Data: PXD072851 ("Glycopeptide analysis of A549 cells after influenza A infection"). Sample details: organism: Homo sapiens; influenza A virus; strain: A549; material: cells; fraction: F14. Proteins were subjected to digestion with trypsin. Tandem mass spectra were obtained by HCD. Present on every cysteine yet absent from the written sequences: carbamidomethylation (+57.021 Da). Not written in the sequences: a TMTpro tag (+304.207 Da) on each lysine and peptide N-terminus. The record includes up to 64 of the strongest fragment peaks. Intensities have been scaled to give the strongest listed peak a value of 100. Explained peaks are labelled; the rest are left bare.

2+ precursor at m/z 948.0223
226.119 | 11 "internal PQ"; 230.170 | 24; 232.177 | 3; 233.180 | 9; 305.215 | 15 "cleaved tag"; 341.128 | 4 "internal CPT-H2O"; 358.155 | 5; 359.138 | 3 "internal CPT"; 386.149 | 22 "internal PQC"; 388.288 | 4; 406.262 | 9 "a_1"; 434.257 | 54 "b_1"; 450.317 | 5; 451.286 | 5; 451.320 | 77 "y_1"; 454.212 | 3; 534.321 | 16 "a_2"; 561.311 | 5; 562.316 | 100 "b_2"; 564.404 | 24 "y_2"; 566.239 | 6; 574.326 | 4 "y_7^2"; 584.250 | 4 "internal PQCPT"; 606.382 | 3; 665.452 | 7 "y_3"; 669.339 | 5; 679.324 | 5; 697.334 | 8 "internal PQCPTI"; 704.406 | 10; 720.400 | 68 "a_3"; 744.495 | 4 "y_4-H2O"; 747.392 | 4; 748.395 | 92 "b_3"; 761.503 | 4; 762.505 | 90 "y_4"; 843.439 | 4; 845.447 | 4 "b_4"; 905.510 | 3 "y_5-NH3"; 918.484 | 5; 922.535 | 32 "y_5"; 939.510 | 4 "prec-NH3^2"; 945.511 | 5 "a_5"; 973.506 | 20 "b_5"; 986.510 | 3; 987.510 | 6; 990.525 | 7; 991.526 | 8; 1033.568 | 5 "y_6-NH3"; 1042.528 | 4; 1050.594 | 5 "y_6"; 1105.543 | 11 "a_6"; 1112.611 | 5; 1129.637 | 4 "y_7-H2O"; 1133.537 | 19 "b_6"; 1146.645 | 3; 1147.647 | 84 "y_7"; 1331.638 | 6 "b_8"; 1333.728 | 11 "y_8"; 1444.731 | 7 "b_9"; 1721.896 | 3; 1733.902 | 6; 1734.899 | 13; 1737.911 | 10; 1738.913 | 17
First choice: EQWPQCPTIK
Probability: 99%
Modified residues: only the fixed ones
Chemical formula: C73[13C]14H137N17[15N]4O23S
Calculated mass: 1894.0268 Da
Cleavages seen: 9 of 9
Protein: Cathepsin B (CTSB, P07858)
Residues: 88-97
Precursor neutral mass: 1894.030 Da
Order taken from the database: none